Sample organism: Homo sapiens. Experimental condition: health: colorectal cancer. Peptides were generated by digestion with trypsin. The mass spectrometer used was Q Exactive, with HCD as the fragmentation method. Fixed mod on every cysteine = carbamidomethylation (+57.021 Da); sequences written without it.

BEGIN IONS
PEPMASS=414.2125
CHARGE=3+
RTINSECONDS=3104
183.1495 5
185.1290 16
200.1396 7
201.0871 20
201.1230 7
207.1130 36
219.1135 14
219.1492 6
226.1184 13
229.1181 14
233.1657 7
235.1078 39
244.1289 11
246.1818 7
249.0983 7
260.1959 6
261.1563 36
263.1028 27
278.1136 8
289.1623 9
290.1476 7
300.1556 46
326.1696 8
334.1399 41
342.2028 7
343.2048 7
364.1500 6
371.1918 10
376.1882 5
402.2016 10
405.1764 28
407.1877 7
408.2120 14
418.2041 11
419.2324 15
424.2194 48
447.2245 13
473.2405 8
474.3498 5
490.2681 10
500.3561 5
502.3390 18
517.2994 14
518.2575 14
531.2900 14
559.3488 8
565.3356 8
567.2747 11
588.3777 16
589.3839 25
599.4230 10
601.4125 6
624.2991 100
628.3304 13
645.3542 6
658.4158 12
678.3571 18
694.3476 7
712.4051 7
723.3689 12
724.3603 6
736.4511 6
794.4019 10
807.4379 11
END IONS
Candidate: ALDFAVGE[+14.0157]YNK
Match probability: 90%
Other candidates: none
Modified residues: methylation on E8 | Monoisotopic mass: 1239.6136 Da | Precursor mass error: +1.7 ppm | Cleavages seen: 8 of 10 | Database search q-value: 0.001 | Protein match: Cystatin-C (CST3, P01034) | Location: 52-62 | Protein's organism: Homo sapiens | Precursor neutral mass: 1239.616 Da | Residues the ladder does not order: A1-L2, N10-K11
Peak labels: {"261.1563": "y2", "424.2194": "y3", "567.2747": "y4", "624.2991": "y5", "723.3689": "y6", "794.4019": "y7", "185.1290": "b2", "300.1556": "b3", "447.2245": "b4", "518.2575": "b5", "244.1289": "y2-NH3", "407.1877": "y3-NH3", "419.2324": "a4", "490.2681": "a5", "408.2120": "precursor-H2O+++", "334.1399": "DFA internal", "364.1500": "GE[+14.0157]Y internal", "371.1918": "AVGE[+14.0157] internal", "376.1882": "LDF internal"}